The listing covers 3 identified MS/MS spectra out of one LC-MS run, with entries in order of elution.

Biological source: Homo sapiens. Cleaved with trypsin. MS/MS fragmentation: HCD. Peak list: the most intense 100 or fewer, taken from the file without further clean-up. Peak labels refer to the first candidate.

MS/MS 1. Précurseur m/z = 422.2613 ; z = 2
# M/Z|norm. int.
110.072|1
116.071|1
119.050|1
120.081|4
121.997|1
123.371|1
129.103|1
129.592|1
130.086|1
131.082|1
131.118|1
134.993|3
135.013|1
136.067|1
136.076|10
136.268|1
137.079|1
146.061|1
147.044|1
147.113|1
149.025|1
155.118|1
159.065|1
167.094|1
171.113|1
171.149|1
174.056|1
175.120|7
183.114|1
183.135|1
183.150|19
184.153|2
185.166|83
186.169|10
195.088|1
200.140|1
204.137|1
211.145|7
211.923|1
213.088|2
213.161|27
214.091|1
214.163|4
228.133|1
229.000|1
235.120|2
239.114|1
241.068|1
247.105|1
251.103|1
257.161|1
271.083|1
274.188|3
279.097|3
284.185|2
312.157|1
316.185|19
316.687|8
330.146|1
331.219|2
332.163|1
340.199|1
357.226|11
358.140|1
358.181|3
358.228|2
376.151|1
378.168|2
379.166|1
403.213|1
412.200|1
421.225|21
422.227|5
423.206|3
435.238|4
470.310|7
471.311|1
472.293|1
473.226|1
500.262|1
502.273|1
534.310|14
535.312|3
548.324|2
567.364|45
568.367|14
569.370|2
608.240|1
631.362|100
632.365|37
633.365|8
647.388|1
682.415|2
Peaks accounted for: 175.120 -> y_1; 274.188 -> y_2; 534.310 -> y_4; 631.362 -> y_5; 316.185 -> y_5^2; 213.161 -> b_2; 257.161 -> y_2-NH3; 357.226 -> y_3-CH4SO; 403.213 -> y_3-H2O; 470.310 -> y_4-CH4SO; 567.364 -> y_5-CH4SO; 284.185 -> y_5-CH4SO^2; 185.166 -> a_2; 183.150 -> internal LP-CO; 211.145 -> internal LP; 358.181 -> internal PIM(+15.99); 184.153 -> internal LP-CO 13C; 186.169 -> a_2 13C; 214.163 -> b_2 13C; 316.687 -> y_5^2 13C; 358.228 -> y_3-CH4SO 13C; 471.311 -> y_4-CH4SO 13C; 535.312 -> y_4 13C; 568.367 -> y_5-CH4SO 13C; 569.370 -> y_5-CH4SO 13C2; 632.365 -> y_5 13C; 633.365 -> y_5 13C2
Peptide matches: {"VLPIM(+15.99)VR": "95%"}
Mods: oxidation on M5; Precursor mass error: +3.9 ppm; Cleavages seen: 4 of 6; Precursor neutral mass: 842.508 Da

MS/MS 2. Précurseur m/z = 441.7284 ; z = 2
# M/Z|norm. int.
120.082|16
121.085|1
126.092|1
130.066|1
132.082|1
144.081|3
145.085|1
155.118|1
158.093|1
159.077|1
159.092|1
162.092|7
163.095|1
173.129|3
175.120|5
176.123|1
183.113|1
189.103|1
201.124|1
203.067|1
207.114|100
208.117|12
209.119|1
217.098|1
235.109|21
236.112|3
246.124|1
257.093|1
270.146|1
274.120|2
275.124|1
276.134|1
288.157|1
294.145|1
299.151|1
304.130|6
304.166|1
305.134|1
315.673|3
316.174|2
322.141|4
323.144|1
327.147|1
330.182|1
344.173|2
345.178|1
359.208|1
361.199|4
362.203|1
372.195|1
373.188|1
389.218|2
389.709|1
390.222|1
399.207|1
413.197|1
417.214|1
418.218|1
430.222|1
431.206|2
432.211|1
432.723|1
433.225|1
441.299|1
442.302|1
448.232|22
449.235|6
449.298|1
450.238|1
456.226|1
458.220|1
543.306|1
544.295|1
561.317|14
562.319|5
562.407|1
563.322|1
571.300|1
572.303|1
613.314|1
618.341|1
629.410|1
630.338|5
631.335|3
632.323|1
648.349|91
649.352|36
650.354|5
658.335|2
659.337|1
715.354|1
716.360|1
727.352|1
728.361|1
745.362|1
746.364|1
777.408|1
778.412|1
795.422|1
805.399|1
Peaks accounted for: 175.120 -> y_1; 361.199 -> y_2; 448.232 -> y_3; 561.317 -> y_4; 648.349 -> y_5; 795.422 -> y_6; 235.109 -> b_2; 322.141 -> b_3; 158.093 -> y_1-NH3; 344.173 -> y_2-NH3; 430.222 -> y_3-H2O; 431.206 -> y_3-NH3; 543.306 -> y_4-H2O; 544.295 -> y_4-NH3; 630.338 -> y_5-H2O; 315.673 -> y_5-H2O^2; 777.408 -> y_6-H2O; 217.098 -> b_2-H2O; 304.130 -> b_3-H2O; 417.214 -> b_4-H2O; 207.114 -> a_2; 294.145 -> a_3; 432.723 -> precursor-H2O^2; 173.129 -> internal SL-CO; 183.113 -> internal SL-H2O; 201.124 -> internal SL; 246.124 -> internal SW-CO; 270.146 -> internal SLS-H2O; 274.120 -> internal SW; 288.157 -> internal SLS; 120.082 -> immonium F; 159.092 -> immonium W; 121.085 -> immonium F 13C; 176.123 -> y_1 13C; 208.117 -> a_2 13C; 209.119 -> a_2 13C2; 236.112 -> b_2 13C; 275.124 -> internal SW 13C; 305.134 -> b_3-H2O 13C; 316.174 -> y_5-H2O^2 13C; 323.144 -> b_3 13C; 345.178 -> y_2-NH3 13C; 362.203 -> y_2 13C; 418.218 -> b_4-H2O 13C; 432.211 -> y_3-NH3 13C; 433.225 -> precursor-H2O^2 13C; 449.235 -> y_3 13C; 450.238 -> y_3 13C2; 562.319 -> y_4 13C; 563.322 -> y_4 13C2; 649.352 -> y_5 13C; 650.354 -> y_5 13C2; 778.412 -> y_6-H2O 13C
Peptide matches: {"SFSLSWR": "99%"}
Mods: none; Precursor mass error: +3.1 ppm; Cleavages seen: 6 of 6; Precursor neutral mass: 881.442 Da

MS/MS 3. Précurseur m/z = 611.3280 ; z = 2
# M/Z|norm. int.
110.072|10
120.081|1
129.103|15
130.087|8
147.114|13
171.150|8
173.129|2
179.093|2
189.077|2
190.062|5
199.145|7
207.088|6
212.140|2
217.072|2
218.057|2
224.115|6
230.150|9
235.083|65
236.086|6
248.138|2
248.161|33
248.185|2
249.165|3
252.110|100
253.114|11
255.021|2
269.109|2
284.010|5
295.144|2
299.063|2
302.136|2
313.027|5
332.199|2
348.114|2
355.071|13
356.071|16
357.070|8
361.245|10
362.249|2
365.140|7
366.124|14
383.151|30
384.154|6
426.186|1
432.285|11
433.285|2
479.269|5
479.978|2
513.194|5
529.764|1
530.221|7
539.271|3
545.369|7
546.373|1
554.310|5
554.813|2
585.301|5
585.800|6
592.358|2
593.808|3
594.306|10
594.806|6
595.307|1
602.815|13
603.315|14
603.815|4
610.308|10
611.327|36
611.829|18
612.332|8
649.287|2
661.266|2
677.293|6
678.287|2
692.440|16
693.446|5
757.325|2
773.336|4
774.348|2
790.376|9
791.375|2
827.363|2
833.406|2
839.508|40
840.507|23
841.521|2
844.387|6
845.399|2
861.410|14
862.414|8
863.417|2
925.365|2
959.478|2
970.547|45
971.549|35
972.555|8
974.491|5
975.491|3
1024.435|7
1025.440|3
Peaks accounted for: 147.114 -> y_1; 248.161 -> y_2; 361.245 -> y_3; 432.285 -> y_4; 545.369 -> y_5; 692.440 -> y_6; 839.508 -> y_7; 970.547 -> y_8; 554.310 -> y_9^2; 252.110 -> b_2; 383.151 -> b_3; 530.221 -> b_4; 677.293 -> b_5; 790.376 -> b_6; 861.410 -> b_7; 974.491 -> b_8; 129.103 -> y_1-H2O; 130.087 -> y_1-NH3; 230.150 -> y_2-H2O; 235.083 -> b_2-NH3; 365.140 -> b_3-H2O; 366.124 -> b_3-NH3; 513.194 -> b_4-NH3; 844.387 -> b_7-NH3; 529.764 -> b_9-NH3^2; 224.115 -> a_2; 602.815 -> precursor-NH3^2; 611.327 -> precursor^2; 269.109 -> internal HM; 295.144 -> internal FF; 332.199 -> internal FIA; 426.186 -> internal MFF; 479.269 -> internal FFIA; 539.271 -> internal MFFI; 110.072 -> immonium H; 120.081 -> immonium F; 236.086 -> b_2-NH3 13C; 249.165 -> y_2 13C; 253.114 -> b_2 13C; 362.249 -> y_3 13C; 384.154 -> b_3 13C; 433.285 -> y_4 13C; 546.373 -> y_5 13C; 554.813 -> y_9^2 13C; 603.315 -> precursor-NH3^2 13C; 603.815 -> precursor-NH3^2 13C2; 611.829 -> precursor^2 13C; 612.332 -> precursor^2 13C2; 693.446 -> y_6 13C; 791.375 -> b_6 13C; 840.507 -> y_7 13C; 862.414 -> b_7 13C; 863.417 -> b_7 13C2; 971.549 -> y_8 13C; 972.555 -> y_8 13C2; 975.491 -> b_8 13C
Peptide matches: {"NHMFFIAITK": "99%"}
Mods: none; Precursor mass error: +3.1 ppm; Cleavages seen: 9 of 9; Precursor neutral mass: 1220.641 Da